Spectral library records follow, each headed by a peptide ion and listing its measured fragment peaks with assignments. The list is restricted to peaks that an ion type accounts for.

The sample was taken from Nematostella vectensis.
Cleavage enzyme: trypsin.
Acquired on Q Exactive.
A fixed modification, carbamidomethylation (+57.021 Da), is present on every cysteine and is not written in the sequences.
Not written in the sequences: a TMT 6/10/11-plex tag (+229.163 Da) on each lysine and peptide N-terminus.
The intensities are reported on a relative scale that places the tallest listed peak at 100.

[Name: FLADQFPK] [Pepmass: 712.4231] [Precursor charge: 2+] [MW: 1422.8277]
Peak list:
230.170[100] [whole tag]
473.327[78] [y2]
676.385[43] [b4]
377.238[33] [b1]
376.275[27] [y1]
804.443[24] [b5]
490.322[19] [b2]
120.081[18] [imm. F]
951.511[17] [b6]
748.454[15] [y4]
934.518[12] [y6]
561.359[11] [b3]
1047.604[10] [y7]
349.243[10] [a1]
731.427[9] [y4-NH3]
923.520[8] [a6]
620.396[8] [y3]
863.481[6] [y5]
462.327[6] [a2]
101.071[5] [imm. Q]
776.448[5] [a5]
Confidence: confident, 99%

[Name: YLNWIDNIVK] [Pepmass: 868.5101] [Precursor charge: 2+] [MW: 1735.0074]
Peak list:
230.169[100] [whole tag]
376.274[64] [y1]
393.232[57] [b1]
620.357[50] [b3]
1034.546[40] [b6]
702.467[39] [y4]
475.342[37] [y2]
806.435[34] [b4]
817.493[32] [y5]
506.315[32] [b2]
1148.587[28] [b7]
365.237[25] [a1]
778.440[20] [a4]
930.577[20] [y6]
1261.671[19] [b8]
1230.699[17] [y8]
919.518[16] [b5]
1116.654[12] [y7]
1343.785[12] [y9]
1360.740[12] [b9]
588.425[10] [y3]
478.320[9] [a2]
859.502[6] [prec-H2O(2+)]
1233.676[5] [a8]
592.361[5] [a3]
228.133[4] [int. LN]
1131.564[4] [b7-NH3]
159.091[4] [imm. W]
343.159[4] [int. IDN]
1017.516[4] [b6-NH3]
1120.591[3] [a7]
Confidence: confident, 99%

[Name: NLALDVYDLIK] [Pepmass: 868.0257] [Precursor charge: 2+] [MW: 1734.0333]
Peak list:
756.443[100] [b5]
230.170[100] [whole tag]
376.275[93] [y1]
602.442[78] [y3]
344.212[73] [b1]
528.333[71] [b3]
1133.601[70] [b8]
457.296[53] [b2]
979.600[39] [y6]
855.511[32] [b6]
641.417[31] [b4]
880.532[30] [y5]
489.359[30] [y2]
1094.626[28] [y7]
429.301[28] [a2]
1278.746[26] [y9]
1207.711[25] [y8]
1246.686[23] [b9]
717.469[22] [y4]
316.218[14] [a1]
1018.575[13] [b7]
1359.768[11] [b10]
1391.831[10] [y10]
136.075[9] [imm. Y]
500.339[7] [a3]
739.414[6] [b5-NH3]
Confidence: confident, 99%